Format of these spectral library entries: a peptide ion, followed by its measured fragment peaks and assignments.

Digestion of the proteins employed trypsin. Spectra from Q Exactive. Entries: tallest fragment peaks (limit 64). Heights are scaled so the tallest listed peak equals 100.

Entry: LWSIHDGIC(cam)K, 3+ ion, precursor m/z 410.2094
[86.097:100] [Imm-L/I]
[141.102:34]
[159.092:23] [Imm-W]
[129.103:21] [y1-H2O]
[110.072:21] [Imm-H]
[173.129:21] [internal-SI-CO]
[147.113:15] [y1]
[307.144:13] [y2]
[133.043:12] [Imm-C(cam)]
[729.335:12] [y6]
[592.276:10] [y5]
[130.065:10]
[120.081:10]
[132.081:9]
[130.087:9] [y1-NH3]
[272.176:9] [a2]
[607.356:8]
[477.249:6] [y4]
[187.087:6]
[185.165:5]
[136.076:5]
[113.108:4]
[253.093:4] [internal-HD]
[320.172:4] [internal-SIH-H2O]
[170.060:3]
[679.284:3]
[365.172:2] [y6²⁺]
[929.453:2] [y8]
[423.199:2] [internal-IHDG]
[395.204:2]
[338.182:2] [internal-SIH]
[201.124:2] [internal-SI]
[289.133:2] [y2-H2O]
[104.053:2]
[141.099:2]
[256.108:1] [internal-WS-H2O]
[113.738:1]
[129.407:1]
[274.119:1] [internal-WS]
[199.181:1]
[197.129:1]
[172.289:1]
[842.419:1] [y7]
[247.108:1]
[169.134:1]
[583.230:1]
[549.756:1] [y9-NH3²⁺]
[100.749:1]
[116.017:1]
[623.315:1]
[246.123:1] [internal-WS-CO]
[257.092:1]
[89.867:1]
[508.219:1]
[223.156:1]
[300.171:1] [b2]
[213.160:1]
[510.231:1]
Confidence: 98%

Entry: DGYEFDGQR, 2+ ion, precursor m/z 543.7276
[136.076:100] [Imm-Y]
[187.144:43]
[86.097:40]
[622.296:19] [y5]
[751.338:19] [y6]
[360.199:18] [y3]
[129.103:17]
[143.118:15]
[147.113:11]
[204.156:11]
[84.082:10]
[175.119:10] [y1]
[120.081:9] [Imm-F]
[285.156:8]
[475.227:8] [y4]
[130.087:8]
[110.072:8]
[133.043:7]
[204.163:7]
[101.071:7] [Imm-Q]
[102.055:7] [Imm-E]
[84.045:6] [Imm-E-H2O]
[204.167:6]
[871.430:6]
[290.113:5]
[265.118:5] [internal-YE-CO]
[733.327:5] [y6-H2O]
[88.040:5] [a1]
[193.097:5]
[145.061:4] [a2]
[116.071:4]
[336.118:4] [b3]
[870.428:4]
[161.092:4]
[260.197:4]
[173.056:4] [b2]
[293.113:4] [internal-YE]
[215.139:2]
[104.053:2]
[159.092:2]
[143.082:2]
[189.087:2]
[258.145:2]
[199.108:2]
[169.134:2]
[155.118:2]
[172.072:2]
[204.171:2]
[89.863:2]
[148.549:2]
[127.050:2]
[897.502:2]
[100.746:2]
[245.077:2]
[671.408:2]
[141.066:2]
[235.119:2]
[668.371:2]
[227.103:2]
[449.257:2]
[127.087:2]
[113.732:2]
[129.066:2]
[158.093:1] [y1-NH3]
Confidence: 99%

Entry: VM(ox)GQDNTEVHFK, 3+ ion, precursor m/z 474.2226
[166.087:100]
[110.072:59] [Imm-H]
[244.166:38]
[129.103:38] [y1-H2O]
[147.113:33] [y1]
[294.181:32] [y2]
[575.352:31]
[204.383:31]
[431.240:29] [y3]
[175.119:28]
[204.376:27]
[102.056:26] [Imm-E]
[247.111:25] [b2]
[159.077:24]
[130.087:22] [y1-NH3]
[530.309:22] [y4]
[101.072:22] [Imm-Q]
[141.066:19]
[187.108:17]
[285.135:16]
[136.076:16]
[183.113:15] [b2-CH4SO]
[155.118:15]
[402.015:15]
[115.087:14]
[212.103:14]
[224.103:14]
[169.061:13]
[204.392:12]
[366.177:12] [internal-EVH]
[304.342:11]
[204.397:10]
[186.088:9]
[230.114:8]
[120.081:8] [Imm-F]
[659.352:8] [y5]
[237.135:8]
[760.400:8] [y6]
[129.066:7]
[155.082:7]
[295.140:7]
[804.458:7]
[384.204:7] [internal-VHF]
[204.401:7]
[262.151:6]
[703.410:6]
[185.093:6]
[375.236:6]
[213.087:6]
[230.085:6]
[130.050:6]
[204.388:6]
[216.098:6]
[140.071:6]
[169.098:5]
[989.470:5] [y8]
[547.220:5] [b5]
[488.320:5]
[245.125:5]
[100.076:5]
[100.751:5]
[143.082:5]
[167.082:5]
[198.088:5]
Confidence: 99%

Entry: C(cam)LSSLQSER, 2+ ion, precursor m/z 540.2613
[246.127:100] [a2]
[806.401:70] [y7]
[133.043:18] [a1]
[719.369:16] [y6]
[155.118:14]
[86.097:13] [Imm-L/I]
[274.122:12] [b2]
[175.119:11] [y1]
[229.101:10]
[519.253:8] [y4]
[361.154:8] [b3]
[183.113:7]
[632.337:7] [y5]
[391.194:7] [y3]
[161.038:6]
[204.721:6]
[201.106:4]
[228.117:4]
[788.389:4] [y7-H2O]
[129.102:4]
[147.113:4]
[169.097:4]
[865.358:3]
[919.485:3] [y8]
[126.055:3]
[136.076:3]
[197.092:3]
[214.119:3]
[84.045:3] [Imm-E-H2O]
[84.082:2]
[294.182:2]
[110.072:2]
[344.127:2]
[138.055:2]
[572.185:2]
[304.162:2] [y2]
[204.727:2]
[204.731:1]
[502.226:1] [y4-NH3]
[343.144:1] [b3-H2O]
[257.095:1]
[101.072:1] [Imm-Q]
[501.242:1] [y4-H2O]
[413.149:1]
[100.759:1]
[113.746:1]
[186.076:1]
[129.066:1]
[81.034:1]
Confidence: 99%